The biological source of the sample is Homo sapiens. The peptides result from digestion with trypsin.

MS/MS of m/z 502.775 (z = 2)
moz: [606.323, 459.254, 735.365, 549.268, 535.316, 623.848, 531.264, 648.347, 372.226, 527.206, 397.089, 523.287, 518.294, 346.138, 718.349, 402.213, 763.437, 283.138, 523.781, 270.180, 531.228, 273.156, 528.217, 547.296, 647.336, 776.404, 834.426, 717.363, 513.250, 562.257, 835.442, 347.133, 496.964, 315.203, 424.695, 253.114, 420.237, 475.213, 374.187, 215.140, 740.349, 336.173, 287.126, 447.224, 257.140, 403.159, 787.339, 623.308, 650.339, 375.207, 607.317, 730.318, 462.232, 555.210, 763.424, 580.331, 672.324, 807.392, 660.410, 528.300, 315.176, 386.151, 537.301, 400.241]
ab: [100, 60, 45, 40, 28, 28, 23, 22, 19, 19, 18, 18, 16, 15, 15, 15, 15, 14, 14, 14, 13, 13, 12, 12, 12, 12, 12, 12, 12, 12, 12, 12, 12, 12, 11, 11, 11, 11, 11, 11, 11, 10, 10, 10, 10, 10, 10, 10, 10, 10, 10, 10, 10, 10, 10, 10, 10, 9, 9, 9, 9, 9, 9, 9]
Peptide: GIVEFSGKPA
Probability correct: 99%
Chemical formula: C46H73N11O14; Monoisotopic mass: 1003.5338 Da; Cleavages seen: 6 of 9; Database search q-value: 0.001; Source protein: Non-POU domain-containing octamer-binding protein (NONO, Q15233); Observed mass: 1003.535 Da; Peptide ends: one end was not made by the enzyme; Order not fixed by the main ion series: G1-I2, K8-A10
Annotated peaks: y6 (606.32); y5 (459.25); y7 (735.37); y4 (372.23); b3 (270.18); int. SGK (273.16); y8 (834.43); y7-H2O (717.36); y3 (315.20)